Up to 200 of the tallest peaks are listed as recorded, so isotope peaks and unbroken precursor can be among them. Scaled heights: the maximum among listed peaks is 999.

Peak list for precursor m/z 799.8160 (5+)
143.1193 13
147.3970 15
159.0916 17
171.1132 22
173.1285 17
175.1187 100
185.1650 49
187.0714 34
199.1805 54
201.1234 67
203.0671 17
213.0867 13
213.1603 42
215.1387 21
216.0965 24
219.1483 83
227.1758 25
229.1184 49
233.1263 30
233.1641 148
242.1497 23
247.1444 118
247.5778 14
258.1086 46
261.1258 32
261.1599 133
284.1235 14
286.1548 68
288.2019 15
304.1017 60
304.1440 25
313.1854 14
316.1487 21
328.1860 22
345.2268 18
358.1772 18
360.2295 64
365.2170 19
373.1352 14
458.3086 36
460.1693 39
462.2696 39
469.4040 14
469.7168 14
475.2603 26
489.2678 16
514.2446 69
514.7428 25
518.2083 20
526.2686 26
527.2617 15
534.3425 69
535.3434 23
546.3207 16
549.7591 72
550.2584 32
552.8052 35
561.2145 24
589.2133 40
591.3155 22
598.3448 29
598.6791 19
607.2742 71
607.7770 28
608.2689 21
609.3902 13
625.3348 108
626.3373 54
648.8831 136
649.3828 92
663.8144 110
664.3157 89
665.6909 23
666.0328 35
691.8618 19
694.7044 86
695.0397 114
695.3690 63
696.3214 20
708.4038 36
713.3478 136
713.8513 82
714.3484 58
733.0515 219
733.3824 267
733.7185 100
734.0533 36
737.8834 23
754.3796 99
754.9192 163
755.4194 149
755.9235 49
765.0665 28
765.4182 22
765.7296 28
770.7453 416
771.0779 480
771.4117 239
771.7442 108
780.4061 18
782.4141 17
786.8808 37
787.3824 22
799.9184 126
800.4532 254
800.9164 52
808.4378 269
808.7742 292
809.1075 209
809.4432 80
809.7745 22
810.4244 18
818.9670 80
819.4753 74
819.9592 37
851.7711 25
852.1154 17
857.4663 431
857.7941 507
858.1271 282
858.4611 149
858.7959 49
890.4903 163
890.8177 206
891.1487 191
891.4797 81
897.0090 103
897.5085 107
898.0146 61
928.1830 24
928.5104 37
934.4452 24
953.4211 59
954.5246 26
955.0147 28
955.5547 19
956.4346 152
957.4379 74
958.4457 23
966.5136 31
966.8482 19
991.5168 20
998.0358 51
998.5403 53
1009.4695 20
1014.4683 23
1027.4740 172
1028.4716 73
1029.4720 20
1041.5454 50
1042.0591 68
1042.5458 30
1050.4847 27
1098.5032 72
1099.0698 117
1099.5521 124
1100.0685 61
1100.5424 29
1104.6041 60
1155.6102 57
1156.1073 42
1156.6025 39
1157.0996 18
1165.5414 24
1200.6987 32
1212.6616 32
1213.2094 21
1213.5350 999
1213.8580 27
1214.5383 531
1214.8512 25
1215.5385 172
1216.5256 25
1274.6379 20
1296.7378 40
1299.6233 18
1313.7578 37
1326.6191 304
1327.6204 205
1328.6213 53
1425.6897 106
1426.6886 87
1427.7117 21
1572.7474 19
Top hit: PYPPAVESDAADIVFLIDSSDGVKPDGIAHIRDFVIR
Est. probability: 0.60
Other possibilities: YPPPAVESDAADIVFLIDSSDGVKPDGIAHIRDFVIR, 0.15
Interpreted peaks under the best match:
y1 175.1187
y2 288.2019
y4 534.3425
y11 1296.7378
y11++ 648.8831
y13++ 754.9192
y14++ 818.9670
y14+++ 546.3207
y16++ 897.0090
y16+++ 598.3448
y17++ 954.5246
y18++ 998.0358
y18+++ 665.6909
y19++ 1041.5454
y19+++ 694.7044
y20++ 1099.0698
y20+++ 733.0515
y21++ 1155.6102
y21+++ 770.7453
y22+++ 808.4378
y23+++ 857.4663
y24+++ 890.4903
y25+++ 928.1830
y26+++ 966.5136
y36^5 780.4061
b2 261.1258
b3 358.1772
b5 526.2686
b6 625.3348
b7 754.3796
b9 956.4346
b10 1027.4740
b11 1098.5032
b12 1213.5350
b13 1326.6191
b14 1425.6897
b15 1572.7474
b10-H2O 1009.4695
a2 233.1263
AV-CO internal 143.1193
AV internal 171.1132
IV-CO internal 185.1650
DA internal 187.0714
LI-CO internal 199.1805
VE-CO internal 201.1234
SD internal 203.0671
PD internal 213.0867
IV internal 213.1603
VF-CO internal 219.1483
LI internal 227.1758
VE internal 229.1184
FL-CO internal 233.1641
GIA internal 242.1497
VF internal 247.1444
DAA internal 258.1086
FL internal 261.1599
VES internal 316.1487
DIV internal 328.1860
IVF internal 360.2295
PPAV internal 365.2170
DAAD internal 373.1352
FLID internal 489.2678
y4 M+1 535.3434
y16+++ M+1 598.6791
b6 M+1 626.3373
y11++ M+1 649.3828
y19+++ M+1 695.0397
y19+++ M+2 695.3690
y20+++ M+1 733.3824
y20+++ M+2 733.7185
y20+++ M+3 734.0533
y13++ M+1 755.4194
y13++ M+2 755.9235
y21+++ M+1 771.0779
y21+++ M+2 771.4117
y21+++ M+3 771.7442
y22+++ M+1 808.7742
y22+++ M+2 809.1075
y22+++ M+3 809.4432
y14++ M+1 819.4753
y23+++ M+1 857.7941
y23+++ M+2 858.1271
y23+++ M+3 858.4611
y24+++ M+1 890.8177
y24+++ M+2 891.1487
y24+++ M+3 891.4797
y16++ M+1 897.5085
y16++ M+2 898.0146
y25+++ M+1 928.5104
b9 M+1 957.4379
b9 M+2 958.4457
y26+++ M+1 966.8482
y18++ M+1 998.5403
b10 M+1 1028.4716
b10 M+2 1029.4720
y21++ M+1 1156.1073
y21++ M+2 1156.6025
y21++ M+3 1157.0996
b12 M+1 1214.5383
b12 M+2 1215.5385
b13 M+1 1327.6204
b13 M+2 1328.6213
b14 M+1 1426.6886

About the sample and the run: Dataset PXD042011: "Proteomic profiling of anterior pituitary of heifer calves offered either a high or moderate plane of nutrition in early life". The sample was prepared from Bos taurus. Experimental condition: material: anterior pituitary; time: 21 weeks of age. Enzyme: trypsin. These are HCD spectra acquired on Q Exactive HF.